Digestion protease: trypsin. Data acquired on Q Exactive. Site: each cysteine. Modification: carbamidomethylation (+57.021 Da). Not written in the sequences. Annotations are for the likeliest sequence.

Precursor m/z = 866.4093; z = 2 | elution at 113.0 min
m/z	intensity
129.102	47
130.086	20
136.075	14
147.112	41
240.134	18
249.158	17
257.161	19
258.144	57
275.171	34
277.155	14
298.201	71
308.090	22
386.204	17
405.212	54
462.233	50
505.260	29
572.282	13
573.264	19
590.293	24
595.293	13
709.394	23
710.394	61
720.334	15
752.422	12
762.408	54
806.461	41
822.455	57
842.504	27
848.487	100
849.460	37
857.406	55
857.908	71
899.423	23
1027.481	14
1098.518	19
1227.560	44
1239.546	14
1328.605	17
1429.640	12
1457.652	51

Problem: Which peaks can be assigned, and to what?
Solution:
mz,ion
129.102,y1-H2O
130.086,y1-NH3
147.112,y1
257.161,y2-H2O
258.144,y2-NH3
275.171,y2
386.204,y3-H2O
505.260,y4
595.293,y10++
857.406,p-H2O++
857.908,p-H2O++ M+1
899.423,b8
1027.481,b9
1098.518,b10
1227.560,b11
1328.605,b12
1457.652,b13

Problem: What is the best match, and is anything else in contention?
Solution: ENAIDRAEQAETEQK
P(correct): 99%
Runners-up: none in contention

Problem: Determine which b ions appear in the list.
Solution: b8, b9, b10, b11, b12 and b13.

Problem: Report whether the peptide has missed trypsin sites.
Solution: 1: after R6.

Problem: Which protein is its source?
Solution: Tropomyosin alpha-1 chain (tpm4a, Q5U3J6), residues 16 to 30.

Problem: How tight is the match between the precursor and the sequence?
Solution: Using the theoretical m/z of 866.4108, one obtains an error of -1.8 ppm.